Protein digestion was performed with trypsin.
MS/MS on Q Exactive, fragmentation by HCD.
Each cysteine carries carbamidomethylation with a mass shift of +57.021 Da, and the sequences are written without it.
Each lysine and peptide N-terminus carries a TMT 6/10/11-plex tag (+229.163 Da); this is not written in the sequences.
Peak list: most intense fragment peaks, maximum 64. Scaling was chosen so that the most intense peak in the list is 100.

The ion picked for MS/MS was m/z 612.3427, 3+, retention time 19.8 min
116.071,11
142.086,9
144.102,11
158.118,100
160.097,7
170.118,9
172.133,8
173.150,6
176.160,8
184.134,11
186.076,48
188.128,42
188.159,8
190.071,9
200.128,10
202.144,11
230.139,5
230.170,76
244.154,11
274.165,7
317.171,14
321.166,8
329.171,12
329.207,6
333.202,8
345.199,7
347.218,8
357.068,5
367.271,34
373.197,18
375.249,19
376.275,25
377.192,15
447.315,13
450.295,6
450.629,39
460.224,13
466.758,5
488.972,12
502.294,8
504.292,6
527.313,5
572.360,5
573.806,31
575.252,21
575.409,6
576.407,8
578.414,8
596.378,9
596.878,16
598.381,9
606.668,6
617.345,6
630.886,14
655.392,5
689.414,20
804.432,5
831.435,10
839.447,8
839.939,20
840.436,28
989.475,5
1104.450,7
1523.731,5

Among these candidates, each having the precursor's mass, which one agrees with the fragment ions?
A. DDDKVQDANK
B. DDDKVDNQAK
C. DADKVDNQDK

B, namely DDDKVDNQAK.

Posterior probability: 0.99
What each peak is:
- 230.170: tag ion
- 345.199: b1
- 376.275: y1
- 447.315: y2
- 460.224: b2
- 466.758: b4(2+)
- 573.806: b6(2+)
- 575.252: b3
- 606.668: prec-NH3(3+)
- 630.886: y7(2+)
- 689.414: y4